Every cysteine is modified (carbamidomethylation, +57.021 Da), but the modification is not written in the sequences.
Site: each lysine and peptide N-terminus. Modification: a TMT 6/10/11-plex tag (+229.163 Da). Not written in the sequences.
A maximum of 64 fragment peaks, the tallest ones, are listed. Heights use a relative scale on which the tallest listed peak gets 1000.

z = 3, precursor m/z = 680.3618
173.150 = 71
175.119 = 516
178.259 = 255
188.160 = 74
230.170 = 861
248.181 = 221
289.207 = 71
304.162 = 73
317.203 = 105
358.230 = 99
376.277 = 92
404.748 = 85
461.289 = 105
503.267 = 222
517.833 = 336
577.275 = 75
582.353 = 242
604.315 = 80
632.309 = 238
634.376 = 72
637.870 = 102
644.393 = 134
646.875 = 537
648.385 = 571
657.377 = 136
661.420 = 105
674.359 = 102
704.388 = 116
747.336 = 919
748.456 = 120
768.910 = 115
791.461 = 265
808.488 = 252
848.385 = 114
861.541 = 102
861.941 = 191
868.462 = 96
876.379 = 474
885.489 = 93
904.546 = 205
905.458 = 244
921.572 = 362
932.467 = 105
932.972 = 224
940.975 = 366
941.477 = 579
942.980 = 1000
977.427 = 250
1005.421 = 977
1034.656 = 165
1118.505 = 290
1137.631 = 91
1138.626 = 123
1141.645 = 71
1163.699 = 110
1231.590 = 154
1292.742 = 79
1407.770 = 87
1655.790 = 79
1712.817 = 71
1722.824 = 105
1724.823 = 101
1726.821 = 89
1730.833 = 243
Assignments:
- y1, 175.119
- y2, 304.162
- y3, 661.420
- y4, 808.488
- y4++, 404.748
- y5, 921.572
- y5++, 461.289
- y6, 1034.656
- y6++, 517.833
- y7, 1163.699
- y7++, 582.353
- y8, 1292.742
- y8++, 646.875
- y9, 1407.770
- y9++, 704.388
- y10++, 768.910
- y12++, 861.941
- b1, 317.203
- b3, 503.267
- b4, 632.309
- b5, 747.336
- b6, 876.379
- b7, 1005.421
- b8, 1118.505
- b9, 1231.590
- b11++, 868.462
- y3-NH3, 644.393
- y4-NH3, 791.461
- y5-NH3, 904.546
- y8-H2O++, 637.870
- a1, 289.207
- a4, 604.315
- a6, 848.385
- a7, 977.427
- p-H2O+++, 674.359
- int(FKE), 634.376
- intact tag, 230.170
Best match: SGEEDEEILFKER, 99%
Formula: C83[13C]8H145N19[15N]2O31; Calculated monoisotopic mass: 2038.0624 Da; Matched intensity: 63%; Bonds covered: 11 of 12; Order taken from the database: G2-E3

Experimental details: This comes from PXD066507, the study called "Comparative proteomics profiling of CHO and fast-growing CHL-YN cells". Organism of origin: Cricetulus griseus. Conditions of this sample: tmt channels: CHO-K1-IgG cells, CHL-YN-IgG cells, lung tissue (triplicates); fraction: 23. Peptides were produced with trypsin as the protease. MS instrument: Orbitrap Fusion Lumos | fragmentation: HCD.